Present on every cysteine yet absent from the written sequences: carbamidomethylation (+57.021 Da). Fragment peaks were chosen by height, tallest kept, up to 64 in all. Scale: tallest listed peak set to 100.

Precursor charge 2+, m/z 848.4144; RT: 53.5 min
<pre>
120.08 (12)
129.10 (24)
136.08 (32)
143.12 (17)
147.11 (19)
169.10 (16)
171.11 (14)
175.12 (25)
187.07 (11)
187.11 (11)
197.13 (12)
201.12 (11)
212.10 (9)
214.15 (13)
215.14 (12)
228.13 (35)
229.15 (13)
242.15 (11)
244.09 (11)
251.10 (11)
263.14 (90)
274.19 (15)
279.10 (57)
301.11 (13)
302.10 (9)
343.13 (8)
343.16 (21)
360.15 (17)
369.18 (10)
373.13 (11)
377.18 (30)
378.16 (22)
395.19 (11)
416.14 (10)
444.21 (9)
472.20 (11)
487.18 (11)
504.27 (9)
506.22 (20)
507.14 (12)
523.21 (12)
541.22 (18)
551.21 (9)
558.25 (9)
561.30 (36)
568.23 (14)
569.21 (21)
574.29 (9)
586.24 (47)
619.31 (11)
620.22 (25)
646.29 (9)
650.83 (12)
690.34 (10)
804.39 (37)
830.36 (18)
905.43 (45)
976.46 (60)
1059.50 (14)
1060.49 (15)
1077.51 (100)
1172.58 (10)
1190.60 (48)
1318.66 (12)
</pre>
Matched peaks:
147.11  y1 +K
504.27  y5
561.30  y6 +G
690.34  y7 +E
905.43  y9 +TN
976.46  y10 +A
1077.51  y11 +T
1190.60  y12 +L
1318.66  y13 +Q
279.10  b2 +YD
378.16  b3 +V
506.22  b4 +Q
619.31  b5 +L
129.10  y1-H2O
229.15  y2-NH3
1059.50  y11-H2O
1060.49  y11-NH3
1172.58  y12-H2O
650.83  y13-H2O++
360.15  b3-H2O
251.10  a2
187.07  internal EG
197.13  internal LT-H2O
214.15  internal QL-CO
215.14  internal LT
228.13  internal VQ
242.15  internal QL
244.09  internal NE
301.11  internal NEG
343.16  internal DVQ
136.08  Y immonium
Match: YDVQLTATNEGGSNVK [very strong]
PTMs: none
Chemical formula: C71H114N20O28
Calculated monoisotopic mass: 1694.8111 Da
Error: +1.8 ppm
Explained intensity: 56%
Bonds covered: 10 of 15
Precursor neutral mass: 1694.814 Da
Stretches of unproven order: Y1-D2, T8-N9, G12-V15

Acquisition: Protease: trypsin. Spectra were recorded on Q Exactive Plus using HCD fragmentation.